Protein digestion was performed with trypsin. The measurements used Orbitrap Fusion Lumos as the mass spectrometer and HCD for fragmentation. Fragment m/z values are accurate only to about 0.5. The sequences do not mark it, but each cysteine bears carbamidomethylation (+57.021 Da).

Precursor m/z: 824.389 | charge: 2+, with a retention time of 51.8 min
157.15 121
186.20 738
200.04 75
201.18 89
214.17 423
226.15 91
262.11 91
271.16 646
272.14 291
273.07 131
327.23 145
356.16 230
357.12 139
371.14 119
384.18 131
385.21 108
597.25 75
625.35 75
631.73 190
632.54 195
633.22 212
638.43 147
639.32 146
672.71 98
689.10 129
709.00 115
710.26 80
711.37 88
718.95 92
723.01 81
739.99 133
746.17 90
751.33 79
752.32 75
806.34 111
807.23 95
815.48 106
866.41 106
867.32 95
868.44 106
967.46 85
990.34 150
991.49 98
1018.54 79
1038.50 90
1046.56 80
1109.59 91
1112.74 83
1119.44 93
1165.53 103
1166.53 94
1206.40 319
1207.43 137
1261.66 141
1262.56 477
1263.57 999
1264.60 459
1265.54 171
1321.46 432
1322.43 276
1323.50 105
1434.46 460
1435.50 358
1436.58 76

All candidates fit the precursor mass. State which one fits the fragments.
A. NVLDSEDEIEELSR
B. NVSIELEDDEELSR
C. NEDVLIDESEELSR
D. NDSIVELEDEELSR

A, NVLDSEDEIEELSR.

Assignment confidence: 99%
Matched peaks: 262.11 y2, 633.22 y5, 746.17 y6, 990.34 y8, 1119.44 y9, 1206.40 y10, 1321.46 y11, 1434.46 y12, 214.17 b2, 327.23 b3, 186.20 a2, 815.48 precursor-18^2, 991.49 y8 13C, 1207.43 y10 13C, 1322.43 y11 13C, 1435.50 y12 13C